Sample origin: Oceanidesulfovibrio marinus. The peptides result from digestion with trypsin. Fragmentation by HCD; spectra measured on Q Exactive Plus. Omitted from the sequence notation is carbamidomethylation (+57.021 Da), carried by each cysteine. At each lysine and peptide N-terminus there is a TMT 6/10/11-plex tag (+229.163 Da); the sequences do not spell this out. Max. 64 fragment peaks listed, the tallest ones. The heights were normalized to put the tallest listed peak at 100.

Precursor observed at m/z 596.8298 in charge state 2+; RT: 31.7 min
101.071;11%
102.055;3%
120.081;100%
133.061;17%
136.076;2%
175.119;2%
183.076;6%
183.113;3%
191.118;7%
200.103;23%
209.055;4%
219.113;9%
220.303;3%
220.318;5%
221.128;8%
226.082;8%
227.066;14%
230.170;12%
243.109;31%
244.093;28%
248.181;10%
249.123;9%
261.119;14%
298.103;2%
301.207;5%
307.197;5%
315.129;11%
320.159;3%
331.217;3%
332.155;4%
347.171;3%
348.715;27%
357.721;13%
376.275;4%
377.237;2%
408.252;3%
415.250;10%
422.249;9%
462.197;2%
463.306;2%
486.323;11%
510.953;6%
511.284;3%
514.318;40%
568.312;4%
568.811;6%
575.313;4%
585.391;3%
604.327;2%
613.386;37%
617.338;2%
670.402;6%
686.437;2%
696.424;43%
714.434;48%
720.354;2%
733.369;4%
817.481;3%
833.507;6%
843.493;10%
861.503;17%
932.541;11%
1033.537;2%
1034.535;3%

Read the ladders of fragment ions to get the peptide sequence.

The precursor, m/z 596.8298 with charge state 2+, has neutral mass 1191.645 Da.

From the C-terminus, the y series, with water plus one proton (19.018) as its origin:
y1 133.061: +114.043 = N
y2 261.119: +128.058 = Q
y3 332.155: +71.036 = A
Between the last y ion and the whole peptide (MH+): 860.50 = a gap (residues unknown)

b-ion ladder, read starting at the N-terminus, from a single proton (1.007):
b1 301.207: +300.200 = A with the terminal +229.16
b2 415.250: +114.043 = N
b3 514.318: +99.068 = V
b4 613.386: +99.068 = V
b5 714.434: +101.048 = T
b6 861.503: +147.069 = F
b7 932.541: +71.038 = A
The gap from the last b ion to the whole peptide (MH+, less water) is 242.10, which corresponds to perhaps N + Q (order unknown)

The matching peptide is ANVVTFAQN; 1191.645 Da is its calculated mass.

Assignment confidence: 99%
Interpreted peaks: 101.07: immonium Q, 120.08: immonium F, 133.06: y1, 191.12: internal FA-CO, 200.10: internal AQ, 219.11: internal FA, 221.13: internal TF-CO, 230.17: cleaved tag, 243.11: y2-H2O, 244.09: y2-NH3, 249.12: internal TF, 261.12: y2, 301.21: b1, 315.13: y3-NH3, 320.16: internal TFA, 332.16: y3, 347.17: internal FAQ, 415.25: b2, 462.20: y4-NH3, 486.32: a3, 514.32: b3, 585.39: a4, 613.39: b4, 686.44: a5, 696.42: b5-H2O, 714.43: b5, 833.51: a6, 843.49: b6-H2O, 861.50: b6, 932.54: b7